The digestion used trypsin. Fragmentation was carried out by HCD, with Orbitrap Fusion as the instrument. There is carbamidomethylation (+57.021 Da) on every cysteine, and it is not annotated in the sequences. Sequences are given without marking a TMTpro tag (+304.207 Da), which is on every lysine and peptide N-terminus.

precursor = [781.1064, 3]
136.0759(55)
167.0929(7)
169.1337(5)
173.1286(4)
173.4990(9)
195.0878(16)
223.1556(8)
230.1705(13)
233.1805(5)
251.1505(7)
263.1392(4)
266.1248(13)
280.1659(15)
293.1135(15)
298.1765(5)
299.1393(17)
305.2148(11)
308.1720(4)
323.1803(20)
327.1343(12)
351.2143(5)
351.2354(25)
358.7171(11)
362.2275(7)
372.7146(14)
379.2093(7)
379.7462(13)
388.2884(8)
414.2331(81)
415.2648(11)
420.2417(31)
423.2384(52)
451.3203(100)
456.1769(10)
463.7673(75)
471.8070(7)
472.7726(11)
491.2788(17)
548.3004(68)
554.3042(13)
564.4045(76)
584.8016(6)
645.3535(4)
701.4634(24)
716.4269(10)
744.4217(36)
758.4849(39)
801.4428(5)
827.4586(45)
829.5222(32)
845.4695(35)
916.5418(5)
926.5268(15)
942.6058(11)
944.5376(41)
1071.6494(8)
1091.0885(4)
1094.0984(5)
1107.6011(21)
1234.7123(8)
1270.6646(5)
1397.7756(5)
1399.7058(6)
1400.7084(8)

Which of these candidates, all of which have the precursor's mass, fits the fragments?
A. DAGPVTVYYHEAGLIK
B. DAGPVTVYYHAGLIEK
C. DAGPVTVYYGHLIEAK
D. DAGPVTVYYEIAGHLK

Which one? D, DAGPVTVYYEIAGHLK.

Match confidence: 0.99
Ions assigned:
m/z 451.3203: y1
m/z 564.4045: y2
m/z 548.3004: b3
m/z 136.0759: imm. Y
m/z 827.4586: b6-H2O
m/z 944.5376: b7
m/z 758.4849: y4
m/z 744.4217: b5
m/z 845.4695: b6
m/z 829.5222: y5
m/z 420.2417: b1
m/z 351.2354: y3 2+
m/z 701.4634: y3
m/z 1107.6011: b8
m/z 491.2788: b2
m/z 299.1393: int(YY-CO)
m/z 195.0878: int(GH)
m/z 926.5268: b7-H2O
m/z 280.1659: int(PVT-H2O)
m/z 293.1135: int(YE)
m/z 266.1248: int(AGH)
m/z 379.7462: y4 2+
m/z 327.1343: int(YY)
m/z 305.2148: tag ion
m/z 942.6058: y6
m/z 415.2648: y5 2+
m/z 716.4269: a5
m/z 456.1769: int(YYE)
m/z 223.1556: int(HL-CO)
m/z 1400.7084: b10 isotope
m/z 1234.7123: y8
m/z 1071.6494: y7
m/z 379.2093: int(IAGH)
m/z 167.0929: int(GH-CO)
m/z 251.1505: int(HL)
m/z 471.8070: y6 2+
m/z 1399.7058: b10
m/z 1397.7756: y9
m/z 916.5418: a7
m/z 1270.6646: b9
m/z 298.1765: int(PVT)
m/z 308.1720: int(GHL)
m/z 645.3535: b4
m/z 263.1392: int(VY)